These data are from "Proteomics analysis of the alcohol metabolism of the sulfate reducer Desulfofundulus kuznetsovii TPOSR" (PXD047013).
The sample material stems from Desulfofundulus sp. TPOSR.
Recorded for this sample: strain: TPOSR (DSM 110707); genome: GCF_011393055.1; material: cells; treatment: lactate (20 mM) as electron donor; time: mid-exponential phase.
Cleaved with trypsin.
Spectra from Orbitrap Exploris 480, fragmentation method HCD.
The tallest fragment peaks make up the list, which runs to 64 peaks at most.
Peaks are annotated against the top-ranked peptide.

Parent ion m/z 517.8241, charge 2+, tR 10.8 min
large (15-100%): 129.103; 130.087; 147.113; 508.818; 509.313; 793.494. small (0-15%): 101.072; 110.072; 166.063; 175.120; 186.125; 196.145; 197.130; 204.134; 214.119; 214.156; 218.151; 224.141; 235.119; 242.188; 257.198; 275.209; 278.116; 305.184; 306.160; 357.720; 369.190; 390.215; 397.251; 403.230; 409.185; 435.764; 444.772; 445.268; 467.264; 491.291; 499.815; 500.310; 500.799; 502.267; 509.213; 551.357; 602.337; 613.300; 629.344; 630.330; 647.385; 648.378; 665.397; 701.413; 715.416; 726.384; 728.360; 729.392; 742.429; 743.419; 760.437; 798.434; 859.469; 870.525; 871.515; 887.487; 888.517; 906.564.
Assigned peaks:
m/z 101.072: a1
m/z 129.103: y1-H2O
m/z 130.087: y1-NH3
m/z 147.113: y1
m/z 214.156: a2
m/z 224.141: b2-H2O
m/z 242.188: int(LK)
m/z 257.198: y2-H2O
m/z 275.209: y2
m/z 278.116: int(NY)
m/z 397.251: y6^2
m/z 435.764: b7-H2O^2
m/z 444.772: b7^2
m/z 467.264: b4-NH3
m/z 508.818: p-H2O^2
m/z 509.313: p-NH3^2
m/z 551.357: y4
m/z 629.344: b5-H2O
m/z 630.330: b5-NH3
m/z 648.378: y5-NH3
m/z 665.397: y5
m/z 742.429: b6-H2O
m/z 743.419: b6-NH3
m/z 760.437: b6
m/z 793.494: y6
m/z 870.525: b7-H2O
Call: QLKNYLKK
Estimated confidence: 99%
Calculated monoisotopic mass: 1033.6284 Da
Share of listed intensity explained: 73%
Bonds covered: 5 of 7
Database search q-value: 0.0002
Protein match: 2-oxoglutarate ferredoxin oxidoreductase subunit beta (SAMN02745219_02101, A0A1M6HU90)
Neutral mass: 1033.634 Da
Order not fixed by the main ion series: Q1-L2, Y5-L6